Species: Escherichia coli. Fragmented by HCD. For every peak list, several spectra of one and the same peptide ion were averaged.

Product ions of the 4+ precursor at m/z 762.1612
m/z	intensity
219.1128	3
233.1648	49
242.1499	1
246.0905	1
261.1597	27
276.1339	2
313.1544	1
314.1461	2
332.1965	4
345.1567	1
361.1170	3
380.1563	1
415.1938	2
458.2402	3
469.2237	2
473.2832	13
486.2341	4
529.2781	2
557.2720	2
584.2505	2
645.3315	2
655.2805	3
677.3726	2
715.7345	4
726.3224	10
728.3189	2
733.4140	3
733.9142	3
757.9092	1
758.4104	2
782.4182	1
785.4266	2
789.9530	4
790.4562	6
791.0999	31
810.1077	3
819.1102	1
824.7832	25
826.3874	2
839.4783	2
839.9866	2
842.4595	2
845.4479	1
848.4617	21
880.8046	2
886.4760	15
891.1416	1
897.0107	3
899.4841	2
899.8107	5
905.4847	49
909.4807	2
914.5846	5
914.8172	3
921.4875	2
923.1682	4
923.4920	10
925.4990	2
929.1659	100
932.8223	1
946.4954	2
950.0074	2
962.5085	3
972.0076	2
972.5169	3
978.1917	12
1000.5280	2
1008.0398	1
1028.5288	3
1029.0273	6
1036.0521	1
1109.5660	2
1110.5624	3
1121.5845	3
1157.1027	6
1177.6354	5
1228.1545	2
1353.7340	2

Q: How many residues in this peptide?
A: The peptide is 29 residues long.

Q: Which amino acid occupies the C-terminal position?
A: It is arginine (R).

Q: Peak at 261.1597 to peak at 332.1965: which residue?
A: Spacing 71.0368 -> alanine (A), residue mass 71.0371.

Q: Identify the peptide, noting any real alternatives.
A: LFAGNATPELAQRIANRLYTSLGDAAVGR
Confidence in the match: 0.99

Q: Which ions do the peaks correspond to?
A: y5 at 473.28, y7 at 645.33, y8 at 758.41, y9 at 845.45, y10 at 946.50, y11 at 1109.57, y15++ at 782.42, y20+++ at 715.73, y22+++ at 791.10, y23+++ at 824.78, y24+++ at 848.46, y25+++ at 886.48, y26+++ at 905.48, y27+++ at 929.17, y28+++ at 978.19, b2 at 261.16, b3 at 332.20, y18-NH3++ at 972.52, y19-NH3++ at 1008.04, y22-NH3++ at 1177.64, y23-NH3++ at 1228.15, b5-NH3 at 486.23, b6-NH3 at 557.27, a2 at 233.16, precursor-NH3++++ at 757.91, int(FA) at 219.11, int(AAV) at 242.15, int(FAG) at 276.13, int(AGNA) at 314.15